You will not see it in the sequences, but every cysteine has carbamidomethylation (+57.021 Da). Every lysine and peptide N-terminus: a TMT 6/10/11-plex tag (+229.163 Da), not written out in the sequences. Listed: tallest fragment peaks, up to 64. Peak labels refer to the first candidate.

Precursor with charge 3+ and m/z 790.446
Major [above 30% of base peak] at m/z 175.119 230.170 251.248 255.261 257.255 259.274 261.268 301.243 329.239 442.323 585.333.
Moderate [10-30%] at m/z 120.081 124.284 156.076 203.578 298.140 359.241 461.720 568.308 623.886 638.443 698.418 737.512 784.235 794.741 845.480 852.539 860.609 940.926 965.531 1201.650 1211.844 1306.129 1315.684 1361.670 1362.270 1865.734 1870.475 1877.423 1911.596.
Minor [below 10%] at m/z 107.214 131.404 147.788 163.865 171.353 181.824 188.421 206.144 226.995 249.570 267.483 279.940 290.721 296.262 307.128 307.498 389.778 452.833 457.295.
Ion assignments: 175.119 y1 | 359.241 y3 | 585.333 y5 | 698.418 y6 | 845.480 y7 | 1201.650 y10 | 329.239 b1 | 442.323 b2 | 638.443 b4 | 737.512 b5 | 852.539 b6 | 568.308 y5-NH3 | 301.243 a1 | 298.140 int(PEA) | 120.081 imm F | 230.170 intact tag
Candidate peptides:
- VIPVVDRCENLFIPEALR (confidence 99%)
PTMs: only the fixed ones
Formula: C104[13C]4H178N27[15N]O29S
Theoretical neutral mass: 2368.3140 Da
Matched intensity: 37%
Backbone bonds with an ion: 11 of 17
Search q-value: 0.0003
Taxon: Mytilus galloprovincialis

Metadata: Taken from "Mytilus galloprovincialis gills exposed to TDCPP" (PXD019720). The sample analysed here came from Mytilus galloprovincialis. Sample conditions: run type: fraction series; material: gills; mixed conditions: control, solvent control (acetone) and TDCPP 10 µg/L at 7 and 28 days; extract: high pH reversed-phase peptide fraction; fraction: fraction 6. Digestion of the proteins employed trypsin. Mass spectrometer: LTQ Orbitrap Elite.